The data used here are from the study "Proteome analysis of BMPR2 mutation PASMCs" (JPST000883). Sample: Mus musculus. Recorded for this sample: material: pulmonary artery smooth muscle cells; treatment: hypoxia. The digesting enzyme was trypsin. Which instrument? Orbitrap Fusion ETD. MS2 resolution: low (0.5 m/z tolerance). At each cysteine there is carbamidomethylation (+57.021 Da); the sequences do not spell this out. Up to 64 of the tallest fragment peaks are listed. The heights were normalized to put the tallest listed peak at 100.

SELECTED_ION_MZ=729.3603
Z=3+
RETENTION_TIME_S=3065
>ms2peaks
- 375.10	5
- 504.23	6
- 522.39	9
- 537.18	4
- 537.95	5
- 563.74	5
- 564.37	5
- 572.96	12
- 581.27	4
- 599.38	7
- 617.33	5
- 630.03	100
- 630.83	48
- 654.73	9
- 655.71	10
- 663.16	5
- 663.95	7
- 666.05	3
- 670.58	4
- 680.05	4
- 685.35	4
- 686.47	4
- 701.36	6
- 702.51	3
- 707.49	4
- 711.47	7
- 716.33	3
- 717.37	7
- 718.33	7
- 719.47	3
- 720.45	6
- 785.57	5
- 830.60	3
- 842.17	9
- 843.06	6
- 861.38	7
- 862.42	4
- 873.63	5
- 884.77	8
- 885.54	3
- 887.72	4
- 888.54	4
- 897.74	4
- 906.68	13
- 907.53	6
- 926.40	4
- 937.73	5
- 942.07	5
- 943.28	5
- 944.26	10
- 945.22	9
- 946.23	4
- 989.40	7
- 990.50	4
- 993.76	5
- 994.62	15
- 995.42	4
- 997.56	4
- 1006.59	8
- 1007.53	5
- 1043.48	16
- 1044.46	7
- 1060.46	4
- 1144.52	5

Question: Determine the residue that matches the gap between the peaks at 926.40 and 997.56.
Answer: Delta = 71.16; match: alanine (A) (residue mass 71.04).

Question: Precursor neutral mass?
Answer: 2185.059 Da, found by subtracting 1.00728 from the m/z and multiplying the difference by 3.

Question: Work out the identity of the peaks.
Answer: y9-NH3 = 1043.48; b17^2 = 906.68; b13-H2O^2 or b13-NH3^2 = 654.73; b16^2 = 842.17; y9-NH3 isotope = 1044.46; y7 = 861.38; y8 = 989.40; y4 = 504.23; y3 = 375.10; y5 = 617.33; b10 = 997.56; y8 isotope = 990.50; b9 = 926.40; b6 = 685.35; y9 = 1060.46; y7 isotope = 862.42

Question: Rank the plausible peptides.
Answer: SLREAQAGLAEAQEDLEAER, 0.99

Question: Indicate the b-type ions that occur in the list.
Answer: b6, b9, b10, b16 and b17.

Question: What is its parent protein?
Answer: Myosin-14 (Myh14, Q6URW6), residues 1133 to 1152.

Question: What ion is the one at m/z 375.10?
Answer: Peak m/z 375.10 -> y3: the last 3 residues (AER), charge 1+.